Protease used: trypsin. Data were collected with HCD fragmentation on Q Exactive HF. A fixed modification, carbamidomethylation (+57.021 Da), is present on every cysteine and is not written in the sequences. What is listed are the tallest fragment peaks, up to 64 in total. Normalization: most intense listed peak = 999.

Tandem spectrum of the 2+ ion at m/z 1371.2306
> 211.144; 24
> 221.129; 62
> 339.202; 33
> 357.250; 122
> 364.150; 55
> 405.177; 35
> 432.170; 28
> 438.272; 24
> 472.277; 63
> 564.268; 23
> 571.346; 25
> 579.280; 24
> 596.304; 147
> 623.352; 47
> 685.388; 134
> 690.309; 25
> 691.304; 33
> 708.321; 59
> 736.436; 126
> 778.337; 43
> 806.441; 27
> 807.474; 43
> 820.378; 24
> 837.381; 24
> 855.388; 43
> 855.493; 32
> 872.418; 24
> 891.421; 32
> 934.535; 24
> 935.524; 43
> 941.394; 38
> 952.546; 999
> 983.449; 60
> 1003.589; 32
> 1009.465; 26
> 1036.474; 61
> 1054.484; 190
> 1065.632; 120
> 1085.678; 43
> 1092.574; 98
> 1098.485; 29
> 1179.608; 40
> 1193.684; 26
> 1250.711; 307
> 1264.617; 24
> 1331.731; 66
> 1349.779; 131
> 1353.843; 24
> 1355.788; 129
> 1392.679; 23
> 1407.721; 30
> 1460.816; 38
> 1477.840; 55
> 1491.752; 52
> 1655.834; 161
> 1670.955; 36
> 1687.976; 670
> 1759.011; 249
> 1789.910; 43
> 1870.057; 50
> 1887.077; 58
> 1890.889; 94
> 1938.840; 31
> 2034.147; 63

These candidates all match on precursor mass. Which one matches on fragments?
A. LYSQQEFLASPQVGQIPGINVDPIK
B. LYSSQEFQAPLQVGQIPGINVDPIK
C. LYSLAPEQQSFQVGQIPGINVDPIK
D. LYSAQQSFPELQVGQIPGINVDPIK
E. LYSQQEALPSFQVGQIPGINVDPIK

It is B, LYSSQEFQAPLQVGQIPGINVDPIK. b and y ion matches: 15 for A, 24 for B, 15 for C, 15 for D and 16 for E.

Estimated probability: 99%
Explained peaks: 211.14 is PL internal; 339.20 is PLQ internal; 357.25 is y3; 405.18 is QEF internal; 432.17 is SSQE internal; 438.27 is PLQV internal; 472.28 is y4; 571.35 is y5; 579.28 is b5; 596.30 is PGINVD internal; 623.35 is PLQVGQ internal; 685.39 is y6; 690.31 is b6-H2O; 708.32 is b6; 837.38 is b7-H2O; 855.39 is b7; 855.49 is y8; 934.54 is y9-H2O; 935.52 is y9-NH3; 952.55 is y9; 983.45 is b8; 1036.47 is b9-H2O; 1054.48 is b9; 1065.63 is y10; 1193.68 is y11; 1250.71 is y12; 1264.62 is b11; 1349.78 is y13; 1392.68 is b12; 1460.82 is y14-NH3; 1477.84 is y14; 1491.75 is b13; 1670.96 is y16-NH3; 1687.98 is y16; 1759.01 is y17; 1789.91 is b16; 1870.06 is y18-NH3; 1887.08 is y18; 2034.15 is y19